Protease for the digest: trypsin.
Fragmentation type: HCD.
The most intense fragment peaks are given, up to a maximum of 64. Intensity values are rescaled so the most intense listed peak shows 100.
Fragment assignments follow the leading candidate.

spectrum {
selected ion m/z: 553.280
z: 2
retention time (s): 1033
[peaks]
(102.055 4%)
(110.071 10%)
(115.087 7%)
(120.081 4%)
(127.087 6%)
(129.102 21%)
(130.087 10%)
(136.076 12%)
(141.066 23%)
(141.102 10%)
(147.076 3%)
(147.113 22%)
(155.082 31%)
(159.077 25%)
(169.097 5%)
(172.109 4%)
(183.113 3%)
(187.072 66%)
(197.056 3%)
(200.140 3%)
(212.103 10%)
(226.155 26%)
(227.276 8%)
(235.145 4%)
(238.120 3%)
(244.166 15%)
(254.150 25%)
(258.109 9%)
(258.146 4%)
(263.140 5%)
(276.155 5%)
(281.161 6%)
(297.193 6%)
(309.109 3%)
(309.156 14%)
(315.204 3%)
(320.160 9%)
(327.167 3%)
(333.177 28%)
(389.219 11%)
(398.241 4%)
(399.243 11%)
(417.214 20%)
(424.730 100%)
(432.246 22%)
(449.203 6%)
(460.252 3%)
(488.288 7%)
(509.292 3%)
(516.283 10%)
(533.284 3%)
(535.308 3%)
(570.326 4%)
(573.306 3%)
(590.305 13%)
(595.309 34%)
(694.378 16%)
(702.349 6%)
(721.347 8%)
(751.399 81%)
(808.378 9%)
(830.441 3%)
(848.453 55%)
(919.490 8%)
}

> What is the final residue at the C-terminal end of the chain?
Lysine, i.e. K.

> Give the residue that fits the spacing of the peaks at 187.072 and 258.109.
That is a gap of 71.037, so it matches alanine (A) (residue mass 71.037).

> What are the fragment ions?
147.113 y1; 276.155 y2; 333.177 y3; 432.246 y4; 595.309 y5; 694.378 y6; 751.399 y7; 848.453 y8; 424.730 y8++; 919.490 y9; 460.252 y9++; 187.072 b2; 258.109 b3; 129.102 y1-H2O; 130.087 y1-NH3; 258.146 y2-H2O; 830.441 y8-H2O; 159.077 a2; 127.087 int(PG-CO); 141.102 int(AP-CO); 155.082 int(PG); 169.097 int(AP); 235.145 int(VY-CO); 254.150 int(PGV); 263.140 int(VY); 320.160 int(GVY); 417.214 int(PGVY); 449.203 int(YVGE); 516.283 int(PGVYV); 573.306 int(PGVYVG); 102.055 Imm-E; 136.076 Imm-Y

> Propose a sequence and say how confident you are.
ADAPGVYVGEK
Confidence in the match: 0.99
Runners-up: none

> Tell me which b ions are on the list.
b2 and b3.

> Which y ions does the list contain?
y1, y2, y3, y4, y5, y6, y7, y8 and y9.

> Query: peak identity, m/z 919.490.
mz=919.490; ion=y9; description=the last 9 residues (APGVYVGEK), charge 1+

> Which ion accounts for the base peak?
The signal at m/z 424.730 corresponds to y8++, namely the last 8 residues (PGVYVGEK), charge 2+.